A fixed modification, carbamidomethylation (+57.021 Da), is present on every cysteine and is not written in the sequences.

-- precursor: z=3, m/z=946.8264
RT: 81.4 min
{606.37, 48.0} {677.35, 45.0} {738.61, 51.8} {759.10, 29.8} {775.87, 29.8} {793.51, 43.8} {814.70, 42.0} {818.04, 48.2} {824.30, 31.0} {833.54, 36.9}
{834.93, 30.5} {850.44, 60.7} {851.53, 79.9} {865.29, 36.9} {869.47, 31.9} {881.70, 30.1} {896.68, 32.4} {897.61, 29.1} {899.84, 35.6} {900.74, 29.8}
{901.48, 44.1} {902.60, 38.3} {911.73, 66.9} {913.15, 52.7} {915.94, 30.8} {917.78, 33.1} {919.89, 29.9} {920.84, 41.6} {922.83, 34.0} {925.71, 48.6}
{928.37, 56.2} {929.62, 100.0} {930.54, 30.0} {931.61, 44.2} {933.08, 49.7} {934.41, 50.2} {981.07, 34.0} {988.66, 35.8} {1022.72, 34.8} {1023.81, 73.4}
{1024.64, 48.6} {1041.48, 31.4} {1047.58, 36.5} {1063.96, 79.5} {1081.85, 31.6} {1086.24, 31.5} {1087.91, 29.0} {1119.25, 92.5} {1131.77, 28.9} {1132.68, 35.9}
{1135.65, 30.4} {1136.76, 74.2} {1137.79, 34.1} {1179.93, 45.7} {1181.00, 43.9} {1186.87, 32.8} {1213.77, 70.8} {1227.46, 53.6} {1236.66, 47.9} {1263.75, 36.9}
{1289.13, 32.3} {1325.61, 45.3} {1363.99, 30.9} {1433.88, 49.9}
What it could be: {"VEIAPEVIEVIAGIAASEVDGVAEMRGN": "likely"}
Matched peaks:
b8 851.53
y24++ 1213.77
b14 1433.88
y5 606.37
y6 677.35
b12 or y12 1263.75
y8 833.54
y10 1047.58
b18++ 896.68
b22++ 1081.85

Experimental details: Source organism: Bacillus subtilis subsp. subtilis str. 168. Experimental condition: strain: 168 trp+; material: cells (intracellular proteins); extract: Lys-C digest; method: LTQ Orbitrap Elite, CID. Fragmentation by CID. Fragment m/z values are accurate only to about 0.5.